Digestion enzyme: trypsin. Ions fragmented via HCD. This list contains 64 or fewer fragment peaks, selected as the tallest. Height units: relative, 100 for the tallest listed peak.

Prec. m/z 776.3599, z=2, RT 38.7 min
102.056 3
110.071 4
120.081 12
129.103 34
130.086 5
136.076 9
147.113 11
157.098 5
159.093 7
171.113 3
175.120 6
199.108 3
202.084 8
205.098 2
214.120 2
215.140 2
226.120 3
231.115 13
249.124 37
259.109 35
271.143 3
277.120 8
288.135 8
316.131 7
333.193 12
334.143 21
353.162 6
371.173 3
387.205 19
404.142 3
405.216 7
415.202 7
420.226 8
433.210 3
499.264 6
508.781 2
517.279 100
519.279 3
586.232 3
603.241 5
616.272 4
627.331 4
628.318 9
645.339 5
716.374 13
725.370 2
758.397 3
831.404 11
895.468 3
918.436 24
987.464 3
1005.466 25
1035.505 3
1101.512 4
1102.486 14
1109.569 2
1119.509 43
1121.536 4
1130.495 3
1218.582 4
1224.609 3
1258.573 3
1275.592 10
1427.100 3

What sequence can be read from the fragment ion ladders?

Charge 2+ and m/z 776.3599 put the neutral mass of the precursor at 1550.705 Da.

The y ladder begins at 19.018 (water plus a proton) and is read from the C-terminus:
y1 147.113: +128.095 = K
y2 333.193: +186.080 = W
y3 420.226: +87.033 = S
y4 517.279: +97.053 = P
y5 645.339: +128.060 = Q
y6 716.374: +71.035 = A
y7 831.404: +115.030 = D
y8 918.436: +87.032 = S
y9 1005.466: +87.030 = S
y10 1119.509: +114.043 = N
y11 1218.582: +99.073 = V
y12 1275.592: +57.010 = G
Remainder from the last y ion to MH+: 276.12 = maybe E + F; order not shown

Here is the b series, read from the N-terminus and starting from a proton (1.007):
b2 277.120: +276.113 = maybe E + F; order not shown
b3 334.143: +57.023 = G
b4 433.210: +99.067 = V

That gives (276.113 Da)GVNSSDAQPSWK; these steps do not settle the rest.

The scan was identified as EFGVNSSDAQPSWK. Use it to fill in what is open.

Gap 276.113 -> EF (276.111)
The peptide's calculated mass is 1550.700 Da.

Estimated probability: 99%
Assignments:
102.056	a1
120.081	immonium F
129.103	y1-H2O
130.086	y1-NH3
147.113	y1
157.098	int(GV)
159.093	immonium W
202.084	int(NS)
205.098	int(FG)
214.120	int(VN)
226.120	int(QP)
249.124	a2
259.109	b2-H2O
271.143	int(GVN)
277.120	b2
316.131	b3-H2O
333.193	y2
334.143	b3
353.162	int(PSW-H2O)
371.173	int(PSW)
404.142	int(NSSD)
405.216	a4
415.202	b4-H2O
420.226	y3
433.210	b4
499.264	y4-H2O
517.279	y4
616.272	b6-H2O
627.331	y5-H2O
628.318	y5-NH3
645.339	y5
716.374	y6
831.404	y7
918.436	y8
987.464	y9-H2O
1005.466	y9
1101.512	y10-H2O
1102.486	y10-NH3
1119.509	y10
1218.582	y11
1258.573	y12-NH3
1275.592	y12